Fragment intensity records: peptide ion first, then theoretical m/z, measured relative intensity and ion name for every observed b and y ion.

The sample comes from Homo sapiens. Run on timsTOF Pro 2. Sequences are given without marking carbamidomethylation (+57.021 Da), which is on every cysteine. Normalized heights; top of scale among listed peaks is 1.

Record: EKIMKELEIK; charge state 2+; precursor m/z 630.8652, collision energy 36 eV
peak(260.197, 0.61) (y2)
peak(371.229, 0.85) (b3)
peak(389.239, 0.35) (y3)
peak(502.324, 1.00) (y4)
peak(630.364, 0.17) (b5)
peak(631.366, 0.17) (y5)
peak(759.407, 0.72) (b6)
peak(1001.534, 0.68) (b8)
peak(1114.618, 0.36) (b9)

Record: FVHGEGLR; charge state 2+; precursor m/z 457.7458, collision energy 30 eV
peak(288.203, 0.04) (y2)
peak(345.224, 0.13) (y3)
peak(384.203, 0.04) (b3)
peak(474.267, 0.20) (y4)
peak(531.289, 1.00) (y5)
peak(570.267, 0.04) (b5)
peak(668.347, 0.45) (y6)
peak(767.416, 0.07) (y7)

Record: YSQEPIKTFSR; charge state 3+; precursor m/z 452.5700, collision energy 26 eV
peak(409.219, 0.63) (y3)
peak(424.753, 0.18) (y7 2+)
peak(510.267, 0.34) (y4)
peak(638.362, 0.78) (y5)
peak(751.446, 0.69) (y6)
peak(848.499, 1.00) (y7)
peak(977.541, 0.30) (y8)

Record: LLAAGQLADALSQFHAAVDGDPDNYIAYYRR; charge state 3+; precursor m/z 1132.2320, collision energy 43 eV
peak(559.791, 0.78) (y8 2+)
peak(657.347, 0.13) (y4)
peak(665.831, 0.30) (y10 2+)
peak(667.414, 0.57) (b7)
peak(751.855, 0.66) (y12 2+)
peak(853.478, 0.14) (b9)
peak(858.902, 0.20) (y14 2+)
peak(929.940, 1.00) (y16 2+)
peak(1118.574, 0.13) (y8)
peak(1136.032, 0.94) (y19 2+)
peak(1179.549, 0.27) (y20 2+)
peak(1236.091, 0.51) (y21 2+)
peak(1271.609, 0.54) (y22 2+)
peak(1329.123, 0.35) (y23 2+)
peak(1364.641, 0.29) (y24 2+)
peak(1421.183, 0.59) (y25 2+)

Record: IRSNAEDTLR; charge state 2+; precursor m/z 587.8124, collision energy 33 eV
peak(270.192, 0.15) (b2)
peak(288.203, 0.54) (y2)
peak(389.251, 1.00) (y3)
peak(471.267, 0.25) (b4)
peak(504.278, 0.48) (y4)
peak(542.305, 0.30) (b5)
peak(633.320, 0.07) (y5)
peak(671.347, 0.32) (b6)
peak(704.357, 0.15) (y6)
peak(786.374, 0.36) (b7)
peak(818.400, 0.29) (y7)
peak(887.422, 0.22) (b8)
peak(905.432, 0.16) (y8)
peak(1000.506, 0.16) (b9)

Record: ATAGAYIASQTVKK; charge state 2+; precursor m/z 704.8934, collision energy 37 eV
peak(275.208, 0.44) (y2)
peak(374.276, 0.37) (y3)
peak(475.324, 0.32) (y4)
peak(603.382, 0.38) (y5)
peak(648.335, 0.12) (b7)
peak(690.414, 0.55) (y6)
peak(719.372, 0.18) (b8)
peak(761.452, 1.00) (y7)
peak(874.536, 0.76) (y8)
peak(1037.599, 0.32) (y9)
peak(1108.636, 0.32) (y10)
peak(1165.658, 0.34) (y11)
peak(1236.695, 0.21) (y12)
peak(1337.742, 0.09) (y13)

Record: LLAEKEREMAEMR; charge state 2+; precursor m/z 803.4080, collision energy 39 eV
peak(298.213, 0.24) (b3)
peak(306.159, 1.00) (y2)
peak(427.255, 0.14) (b4)
peak(435.202, 0.24) (y3)
peak(506.239, 0.24) (y4)
peak(637.280, 0.31) (y5)
peak(684.393, 0.19) (b6)
peak(766.322, 0.18) (y6)
peak(922.423, 0.22) (y7)
peak(969.536, 0.22) (b8)
peak(1100.577, 0.15) (b9)
peak(1171.614, 0.23) (b10)
peak(1300.657, 0.34) (b11)
peak(1431.697, 0.06) (b12)

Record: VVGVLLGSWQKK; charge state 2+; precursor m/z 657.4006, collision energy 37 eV
peak(256.166, 0.49) (b3)
peak(355.234, 0.43) (b4)
peak(403.266, 0.58) (y3)
peak(468.318, 0.09) (b5)
peak(581.402, 0.08) (b6)
peak(589.346, 0.32) (y4)
peak(676.378, 0.67) (y5)
peak(733.399, 1.00) (y6)
peak(846.483, 0.41) (y7)
peak(959.567, 0.59) (y8)
peak(1058.636, 0.35) (y9)
peak(1115.657, 0.63) (y10)
peak(1214.726, 0.29) (y11)

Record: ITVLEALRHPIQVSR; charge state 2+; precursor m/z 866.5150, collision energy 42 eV
peak(489.278, 0.17) (y4)
peak(627.371, 0.61) (b6)
peak(699.415, 0.33) (y6)
peak(836.474, 0.56) (y7)
peak(992.575, 1.00) (y8)
peak(1105.659, 0.30) (y9)
peak(1243.752, 0.33) (b11)
peak(1371.811, 0.33) (b12)

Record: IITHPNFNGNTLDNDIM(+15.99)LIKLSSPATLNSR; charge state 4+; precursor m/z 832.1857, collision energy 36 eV
peak(262.151, 0.79) (y2)
peak(328.223, 0.36) (b3)
peak(338.692, 0.63) (b6 2+)
peak(465.282, 0.64) (b4)
peak(587.333, 0.15) (y11 2+)
peak(605.304, 0.15) (b11 2+)
peak(661.363, 0.55) (y6)
peak(676.378, 0.65) (b6)
peak(758.416, 0.13) (y7)
peak(773.935, 0.61) (y14 2+)
peak(823.446, 0.36) (b7)
peak(830.477, 0.55) (y15 2+)
peak(887.990, 0.80) (y16 2+)
peak(945.012, 0.52) (y17 2+)
peak(994.510, 0.63) (b9)
peak(1002.525, 0.52) (y18 2+)
peak(1020.496, 0.29) (b18 2+)
peak(1045.564, 0.51) (y10)
peak(1059.067, 1.00) (y19 2+)
peak(1108.553, 0.61) (b10)
peak(1109.591, 0.16) (y20 2+)
peak(1195.123, 0.44) (y22 2+)
peak(1252.145, 0.89) (y23 2+)
peak(1284.660, 0.48) (b23 2+)
peak(1325.679, 0.36) (y24 2+)

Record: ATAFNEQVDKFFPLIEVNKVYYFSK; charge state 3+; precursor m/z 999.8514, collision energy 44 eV
peak(381.213, 0.75) (y3)
peak(391.198, 0.30) (b4)
peak(544.277, 0.22) (y4)
peak(552.770, 0.16) (b10 2+)
peak(634.283, 0.35) (b6)
peak(638.832, 0.22) (y10 2+)
peak(707.340, 1.00) (y5)
peak(800.443, 0.77) (y13 2+)
peak(861.448, 0.52) (b15 2+)
peak(925.970, 0.35) (b16 2+)
peak(1048.546, 0.30) (y8)
peak(1096.573, 0.54) (b19 2+)
peak(1227.639, 0.29) (b21 2+)
peak(1251.600, 0.16) (b11)
peak(1276.657, 0.35) (y10)
peak(1377.713, 0.14) (y22 2+)
peak(1398.669, 0.30) (b12)

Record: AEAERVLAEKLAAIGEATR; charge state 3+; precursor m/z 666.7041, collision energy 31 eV
peak(328.672, 0.42) (b6 2+)
peak(533.268, 0.58) (y5)
peak(549.301, 0.60) (b10 2+)
peak(605.843, 0.54) (b11 2+)
peak(615.346, 0.32) (y12 2+)
peak(646.352, 0.59) (y6)
peak(656.336, 0.83) (b6)
peak(717.389, 0.28) (y7)
peak(733.422, 1.00) (b14 2+)
peak(769.420, 0.13) (b7)
peak(788.426, 0.67) (y8)
peak(840.457, 0.13) (b8)
peak(901.510, 0.68) (y9)
peak(912.497, 0.42) (b18 2+)
peak(969.500, 0.13) (b9)
peak(1097.595, 0.14) (b10)